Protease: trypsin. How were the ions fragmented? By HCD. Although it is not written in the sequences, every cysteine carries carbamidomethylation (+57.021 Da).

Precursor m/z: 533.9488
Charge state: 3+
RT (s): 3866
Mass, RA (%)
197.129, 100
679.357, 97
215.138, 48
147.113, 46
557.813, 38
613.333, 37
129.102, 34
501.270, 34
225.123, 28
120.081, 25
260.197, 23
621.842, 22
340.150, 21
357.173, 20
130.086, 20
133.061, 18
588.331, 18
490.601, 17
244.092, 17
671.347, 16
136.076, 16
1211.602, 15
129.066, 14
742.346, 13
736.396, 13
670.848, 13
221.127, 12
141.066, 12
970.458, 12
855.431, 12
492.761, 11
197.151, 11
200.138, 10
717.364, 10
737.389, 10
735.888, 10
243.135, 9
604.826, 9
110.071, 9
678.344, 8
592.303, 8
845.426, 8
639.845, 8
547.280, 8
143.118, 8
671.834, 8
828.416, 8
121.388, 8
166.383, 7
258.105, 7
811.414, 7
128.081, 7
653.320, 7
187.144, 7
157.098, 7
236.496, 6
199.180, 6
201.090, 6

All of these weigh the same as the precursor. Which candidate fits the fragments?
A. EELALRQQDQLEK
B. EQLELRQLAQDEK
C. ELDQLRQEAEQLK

Answer C: ELDQLRQEAEQLK.

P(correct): 99%
Assignments:
- y1-H2O, 129.102
- y1-NH3, 130.086
- y1, 147.113
- a2, 215.138
- b2-H2O, 225.123
- b2, 243.135
- int(DQ), 244.092
- int(QE), 258.105
- y2, 260.197
- b3-H2O, 340.150
- y8-NH3^2+, 492.761
- y8^2+, 501.270
- y9^2+, 557.813
- y5, 588.331
- y10-NH3^2+, 613.333
- y10^2+, 621.842
- y11-NH3^2+, 670.848
- y11-NH3^2+ 13C, 671.347
- y11^2+, 679.357
- y6, 717.364
- y12^2+, 735.888
- y12^2+ 13C, 736.396
- b6-H2O, 737.389
- y7-NH3, 828.416
- y7, 845.426